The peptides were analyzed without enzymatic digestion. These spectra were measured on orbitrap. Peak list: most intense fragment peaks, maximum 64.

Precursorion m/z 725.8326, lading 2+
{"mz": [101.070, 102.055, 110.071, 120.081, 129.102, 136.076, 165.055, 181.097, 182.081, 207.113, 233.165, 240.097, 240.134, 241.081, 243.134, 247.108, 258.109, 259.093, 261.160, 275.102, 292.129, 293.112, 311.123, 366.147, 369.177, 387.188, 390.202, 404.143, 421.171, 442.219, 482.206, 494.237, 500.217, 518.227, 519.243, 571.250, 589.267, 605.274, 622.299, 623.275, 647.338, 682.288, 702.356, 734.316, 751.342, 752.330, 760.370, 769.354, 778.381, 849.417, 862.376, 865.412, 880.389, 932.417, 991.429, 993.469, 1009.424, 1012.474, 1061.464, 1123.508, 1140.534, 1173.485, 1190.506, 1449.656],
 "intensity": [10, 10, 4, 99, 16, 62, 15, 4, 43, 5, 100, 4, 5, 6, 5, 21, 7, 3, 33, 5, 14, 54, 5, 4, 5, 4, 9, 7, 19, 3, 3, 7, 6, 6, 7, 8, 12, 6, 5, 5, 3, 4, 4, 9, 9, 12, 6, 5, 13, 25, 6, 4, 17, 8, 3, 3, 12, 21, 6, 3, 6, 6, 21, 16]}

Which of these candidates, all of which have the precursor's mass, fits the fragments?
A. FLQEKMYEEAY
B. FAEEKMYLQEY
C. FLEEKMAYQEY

C fits best. Matched b and y ion counts: 3 for A, 4 for B and 13 for C.

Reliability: 99%
Fragment ions:
m/z 233.165: a2
m/z 120.081: imm F
m/z 136.076: imm Y
m/z 293.112: y2-H2O
m/z 182.081: y1
m/z 261.160: b2
m/z 849.417: b7
m/z 1012.474: b8
m/z 1190.506: y9
m/z 421.171: y3-H2O
m/z 292.129: int. YQ
m/z 778.381: b6
m/z 101.070: imm Q
m/z 102.055: imm E
m/z 390.202: b3
m/z 932.417: y7
m/z 519.243: b4
m/z 258.109: int. QE
m/z 518.227: int. EEKM
m/z 1173.485: y9-NH3
m/z 760.370: b6-H2O
m/z 241.081: int. EE-H2O
m/z 1140.534: b9
m/z 1061.464: y8
m/z 369.177: int. EEK-H2O
m/z 243.134: int. LE
m/z 311.123: y2
m/z 240.097: int. QE-H2O
m/z 366.147: int. MAY
m/z 387.188: int. EEK
m/z 259.093: int. EE
m/z 1123.508: b9-NH3
m/z 647.338: b5